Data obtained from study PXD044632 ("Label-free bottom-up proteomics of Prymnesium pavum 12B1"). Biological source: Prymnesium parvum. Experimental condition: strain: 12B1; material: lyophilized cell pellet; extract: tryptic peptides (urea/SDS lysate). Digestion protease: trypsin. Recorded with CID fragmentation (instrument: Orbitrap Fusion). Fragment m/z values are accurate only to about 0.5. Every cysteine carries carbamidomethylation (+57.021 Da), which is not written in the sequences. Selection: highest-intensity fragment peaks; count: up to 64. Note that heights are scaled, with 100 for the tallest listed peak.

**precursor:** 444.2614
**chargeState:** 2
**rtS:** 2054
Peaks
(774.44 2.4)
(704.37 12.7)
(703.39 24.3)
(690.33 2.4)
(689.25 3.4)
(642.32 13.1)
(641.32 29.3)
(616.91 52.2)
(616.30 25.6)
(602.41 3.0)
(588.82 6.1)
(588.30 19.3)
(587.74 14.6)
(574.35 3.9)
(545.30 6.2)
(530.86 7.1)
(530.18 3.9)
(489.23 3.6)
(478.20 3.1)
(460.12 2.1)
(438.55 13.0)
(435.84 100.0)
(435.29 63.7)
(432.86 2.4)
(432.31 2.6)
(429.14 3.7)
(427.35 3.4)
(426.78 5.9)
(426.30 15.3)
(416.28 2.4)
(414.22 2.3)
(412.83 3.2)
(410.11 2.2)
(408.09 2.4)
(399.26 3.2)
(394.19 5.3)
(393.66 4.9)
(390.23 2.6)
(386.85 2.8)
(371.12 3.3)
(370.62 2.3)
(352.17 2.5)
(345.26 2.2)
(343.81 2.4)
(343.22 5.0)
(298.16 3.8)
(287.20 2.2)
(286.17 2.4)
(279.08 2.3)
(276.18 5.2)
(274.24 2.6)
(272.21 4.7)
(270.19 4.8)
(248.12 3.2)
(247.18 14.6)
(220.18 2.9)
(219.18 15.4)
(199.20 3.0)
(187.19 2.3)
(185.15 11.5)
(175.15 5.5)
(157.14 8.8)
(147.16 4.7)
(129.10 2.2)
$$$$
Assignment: IATLVNEK
Chance of being right: 99%
Theoretical neutral mass: 886.5124 Da
Precursor error: -4.7 ppm
Organism: Prymnesium parvum
Observed mass: 886.508 Da
Residues whose order the peaks leave open: none
Assigned peaks:
* 147.16 = y1
* 276.18 = y2
* 390.23 = y3
* 489.23 = y4
* 602.41 = y5
* 703.39 = y6
* 774.44 = y7
* 185.15 = b2
* 286.17 = b3
* 399.26 = b4
* 129.10 = y1-H2O
* 157.14 = a2
* 435.29 = precursor-H2O++
* 704.37 = y6 isotope